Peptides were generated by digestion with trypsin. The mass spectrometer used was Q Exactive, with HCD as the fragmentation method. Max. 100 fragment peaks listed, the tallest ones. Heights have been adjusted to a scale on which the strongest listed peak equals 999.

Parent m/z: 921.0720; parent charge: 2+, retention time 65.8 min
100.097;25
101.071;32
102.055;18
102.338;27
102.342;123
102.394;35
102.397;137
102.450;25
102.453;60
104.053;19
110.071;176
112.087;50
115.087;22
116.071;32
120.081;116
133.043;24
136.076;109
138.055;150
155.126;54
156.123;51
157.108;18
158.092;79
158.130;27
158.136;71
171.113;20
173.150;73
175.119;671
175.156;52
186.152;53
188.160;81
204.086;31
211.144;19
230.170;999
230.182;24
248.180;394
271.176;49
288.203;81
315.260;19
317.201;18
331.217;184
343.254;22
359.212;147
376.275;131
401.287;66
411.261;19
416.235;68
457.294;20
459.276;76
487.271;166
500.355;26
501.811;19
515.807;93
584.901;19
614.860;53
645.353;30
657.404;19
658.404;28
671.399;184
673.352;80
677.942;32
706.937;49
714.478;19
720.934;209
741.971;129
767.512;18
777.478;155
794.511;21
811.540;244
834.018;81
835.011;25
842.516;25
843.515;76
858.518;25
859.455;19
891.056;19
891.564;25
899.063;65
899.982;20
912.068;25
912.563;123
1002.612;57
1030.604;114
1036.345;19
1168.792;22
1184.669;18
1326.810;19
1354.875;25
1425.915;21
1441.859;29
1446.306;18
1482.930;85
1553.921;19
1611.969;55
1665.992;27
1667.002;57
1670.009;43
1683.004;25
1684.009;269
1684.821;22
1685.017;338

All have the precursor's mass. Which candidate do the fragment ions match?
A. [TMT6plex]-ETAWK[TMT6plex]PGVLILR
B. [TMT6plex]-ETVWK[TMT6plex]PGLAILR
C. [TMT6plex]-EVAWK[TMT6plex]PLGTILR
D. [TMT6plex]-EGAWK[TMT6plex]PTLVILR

Answer: D

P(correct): 99%
Fragment assignments: y1 175.119 | y2 288.203 | y3 401.287 | y4 500.355 | y7 811.540 | y8 1168.792 | y8(2+) 584.901 | y9 1354.875 | y9(2+) 677.942 | y10 1425.915 | y11 1482.930 | y11(2+) 741.971 | b1 359.212 | b2 416.235 | b3 487.271 | b4 673.352 | b5 1030.604 | b7(2+) 614.860 | b8(2+) 671.399 | b9(2+) 720.934 | b10(2+) 777.478 | b11(2+) 834.018 | y1-H2O 157.108 | y1-NH3 158.092 | y2-NH3 271.176 | y7-NH3 794.511 | a1 331.217 | a3 459.276 | a4 645.353 | a5 1002.612 | precursor-H2O(2+) 912.068 | precursor-NH3(2+) 912.563 | PTLV internal 411.261 | imm(E) 102.055 | imm(R-NH3) 112.087 | intact tag 230.170